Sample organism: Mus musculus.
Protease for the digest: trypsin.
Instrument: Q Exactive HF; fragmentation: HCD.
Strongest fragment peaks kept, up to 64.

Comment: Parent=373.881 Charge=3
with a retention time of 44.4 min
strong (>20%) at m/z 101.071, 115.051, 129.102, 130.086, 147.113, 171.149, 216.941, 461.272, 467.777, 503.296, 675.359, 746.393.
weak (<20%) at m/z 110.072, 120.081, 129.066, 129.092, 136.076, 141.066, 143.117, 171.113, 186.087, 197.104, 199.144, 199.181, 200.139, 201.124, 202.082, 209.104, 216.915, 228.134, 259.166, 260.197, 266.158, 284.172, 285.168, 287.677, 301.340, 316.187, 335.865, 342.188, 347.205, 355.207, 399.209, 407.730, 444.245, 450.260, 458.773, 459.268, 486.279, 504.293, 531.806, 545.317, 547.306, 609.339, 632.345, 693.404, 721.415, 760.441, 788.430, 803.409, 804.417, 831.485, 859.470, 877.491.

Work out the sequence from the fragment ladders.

For precursor m/z 373.881 and charge 3+: neutral mass 1118.621 Da.

y-ion ladder, read starting at the C-terminus, from H2O plus a proton (19.018):
y1 147.113: +128.095 = K
y2 260.197: +113.084 = L/I
y4 461.272: +201.075 = possibly N + S (order not shown)
Delta (MH+ - last y): 658.36 = a stretch of undetermined residues

b series, N-terminal residue first, counted from a proton (1.007):
b(n) 115.051: +114.044 = possibly N, or G + G
b(n) 186.087: +71.036 = A
b(n) 399.209: +213.122 = possibly G + R, or N + V (order not shown)
b(n) 746.393: +347.184 = a stretch of undetermined residues
Remaining mass between the last b ion and MH+ - H2O: 355.22 = a stretch of undetermined residues

The complement of y 461.272 lies 260.15 from b 399.209: possibly F + L/I (order not shown)
The complement of y 461.272 lies 87.03 from b 746.393: S
The complement of y 260.197 lies 114.05 from b 746.393: N

What the steps support is {114.044}A{213.122}{260.15}SNLK; they leave the rest open. Mass does not tell L from I, so L stands for either.

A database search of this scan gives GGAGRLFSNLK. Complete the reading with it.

114.044 = GG (calculated 114.043)
213.122 = GR (calculated 213.123)
260.15 = LF (calculated 260.152)
Whole peptide: calculated 1118.620 Da, measured 1118.621.

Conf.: 99%
Identified fragments:
mz,ion
101.071,internal-GA-CO
115.051,b2
120.081,F immonium
129.066,internal-GA
129.102,y1-H2O
130.086,y1-NH3
147.113,y1
186.087,b3
200.139,internal-NL-CO
202.082,internal-SN
228.134,internal-NL
260.197,y2
285.168,internal-AGR
335.865,y9^3+
342.188,internal-GAGR
399.209,b5
444.245,y4-NH3
458.773,y8-H2O^2+
459.268,y8-NH3^2+
461.272,y4
467.777,y8^2+
503.296,y9^2+
504.293,internal-RLFS
531.806,y10^2+
746.393,b8